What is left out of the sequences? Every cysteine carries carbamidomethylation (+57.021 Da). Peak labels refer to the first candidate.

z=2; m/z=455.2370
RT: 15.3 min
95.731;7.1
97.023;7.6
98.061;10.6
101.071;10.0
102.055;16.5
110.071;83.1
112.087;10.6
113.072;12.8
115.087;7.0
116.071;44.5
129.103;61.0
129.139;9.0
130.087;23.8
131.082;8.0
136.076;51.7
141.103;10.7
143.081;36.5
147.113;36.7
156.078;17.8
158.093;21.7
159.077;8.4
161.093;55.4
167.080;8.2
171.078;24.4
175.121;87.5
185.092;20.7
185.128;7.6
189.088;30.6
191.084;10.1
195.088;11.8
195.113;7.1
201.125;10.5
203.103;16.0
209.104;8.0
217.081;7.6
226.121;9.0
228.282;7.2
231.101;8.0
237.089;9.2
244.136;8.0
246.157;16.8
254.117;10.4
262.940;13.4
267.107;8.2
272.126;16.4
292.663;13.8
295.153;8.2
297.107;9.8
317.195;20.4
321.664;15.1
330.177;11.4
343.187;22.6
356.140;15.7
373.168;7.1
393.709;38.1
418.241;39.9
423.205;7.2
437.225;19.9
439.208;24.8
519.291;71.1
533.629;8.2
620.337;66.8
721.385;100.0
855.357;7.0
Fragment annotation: y1+ +R = 175.121; y2+ +A = 246.157; y3+ +A = 317.195; y4+ +T = 418.241; y5+ +T = 519.291; y6+ +T = 620.337; y7+ +T = 721.385; b2+ +ST = 189.088; y1-NH3+ = 158.093; b2-H2O+ = 171.078; b3-H2O+ = 272.126; b4-H2O+ = 373.168; a2+ = 161.093; R-NH3 immonium = 112.087
Proposed sequence: STTTTTAAR
How sure: confident
Mods: none | Elemental formula: C35H64N12O16 | Monoisotopic mass: 908.4563 Da | Precursor error: +3.4 ppm | Matched intensity: 40% | Bonds covered: 7 of 8 | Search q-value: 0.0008 | Protein match: Protein transport protein Sec61 subunit beta (733070, Q2F5L5) | Organism: Bombyx mori | Stretches of unproven order: S1-T2

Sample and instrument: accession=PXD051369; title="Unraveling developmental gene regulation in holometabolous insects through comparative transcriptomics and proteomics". This sample is of Bombyx mori origin. Sample details: material: whole animal; time: pupa, day 3 post-pupation; stage: pupa. The protease used was trypsin. Measured on Orbitrap Exploris 480 (HCD).